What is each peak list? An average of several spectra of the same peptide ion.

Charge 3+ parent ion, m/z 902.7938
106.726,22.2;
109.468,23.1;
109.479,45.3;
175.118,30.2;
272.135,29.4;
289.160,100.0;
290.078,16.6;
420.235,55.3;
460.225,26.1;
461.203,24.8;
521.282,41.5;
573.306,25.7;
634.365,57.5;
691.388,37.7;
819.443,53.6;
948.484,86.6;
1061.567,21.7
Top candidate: (+304.21)-DTLGQEINVTC(+57.02)EVQQLLGN(+0.98)NR
Est. probability: 0.30
Runners-up: (+304.21)-DTLGQEINVTC(+57.02)EVQQ(+0.98)LLGNNR (0.25); (+304.21)-DTLGQEINVTC(+57.02)EVQ(+0.98)QLLGNNR (0.25); (+304.21)-DTLGQEIN(+0.98)VTC(+57.02)EVQQLLGNNR (0.20)
What each peak is, assuming the first: 175.118 y1, 272.135 y2-17, 289.160 y2, 290.078 C(+57.02)E internal, 420.235 b1, 461.203 y4, 521.282 b2, 634.365 b3, 691.388 b4, 819.443 b5, 948.484 b6, 1061.567 b7

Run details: The sample analysed here came from Arabidopsis thaliana. MS2 fragmentation method: HCD.